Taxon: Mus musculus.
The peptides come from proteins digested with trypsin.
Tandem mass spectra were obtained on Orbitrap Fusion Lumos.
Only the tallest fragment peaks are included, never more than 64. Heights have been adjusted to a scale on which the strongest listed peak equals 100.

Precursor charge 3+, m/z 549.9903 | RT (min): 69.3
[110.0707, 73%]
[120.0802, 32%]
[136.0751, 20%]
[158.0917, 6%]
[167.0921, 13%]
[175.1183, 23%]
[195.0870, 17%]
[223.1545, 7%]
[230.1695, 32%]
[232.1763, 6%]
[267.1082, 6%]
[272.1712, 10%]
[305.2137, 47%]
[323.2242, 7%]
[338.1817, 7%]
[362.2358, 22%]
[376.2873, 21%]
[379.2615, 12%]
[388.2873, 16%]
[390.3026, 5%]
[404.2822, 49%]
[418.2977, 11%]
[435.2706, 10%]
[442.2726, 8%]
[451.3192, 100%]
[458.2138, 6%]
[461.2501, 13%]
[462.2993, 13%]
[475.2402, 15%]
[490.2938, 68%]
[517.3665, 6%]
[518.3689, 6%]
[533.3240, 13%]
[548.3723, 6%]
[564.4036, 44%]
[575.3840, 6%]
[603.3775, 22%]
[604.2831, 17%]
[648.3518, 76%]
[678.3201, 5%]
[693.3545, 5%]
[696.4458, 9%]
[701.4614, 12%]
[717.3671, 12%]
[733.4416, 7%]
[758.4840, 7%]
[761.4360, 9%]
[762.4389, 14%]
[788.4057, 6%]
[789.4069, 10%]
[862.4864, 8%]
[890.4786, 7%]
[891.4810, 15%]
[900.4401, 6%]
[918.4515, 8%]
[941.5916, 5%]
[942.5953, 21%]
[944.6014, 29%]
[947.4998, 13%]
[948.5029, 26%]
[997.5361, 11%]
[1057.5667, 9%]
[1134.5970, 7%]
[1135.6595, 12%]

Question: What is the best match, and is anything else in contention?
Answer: [+304.2071]-VEDLEGHIK[+304.2071]
Estimated probability: 99%
Other possibilities: n/a

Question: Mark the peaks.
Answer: 110.0707 -> immonium H, 305.2137 -> tag ion, 376.2873 -> a1+, 404.2822 -> b1+, 451.3192 -> y1+, 533.3240 -> b2+, 564.4036 -> y2+, 648.3518 -> b3+, 701.4614 -> y3+, 733.4416 -> a4+, 758.4840 -> y4+, 761.4360 -> b4+, 862.4864 -> a5+, 890.4786 -> b5+, 947.4998 -> b6+
Another precursor seems to contribute: [+304.2071]-GQLQEAIEHYR, 3+, precursor 549.96. Ions: 175.1183 -> y1+, 338.1817 -> y2+, 475.2402 -> y3+, 490.2938 -> b2+, 603.3775 -> b3+, 604.2831 -> y4+, 717.3671 -> y5+, 788.4057 -> y6+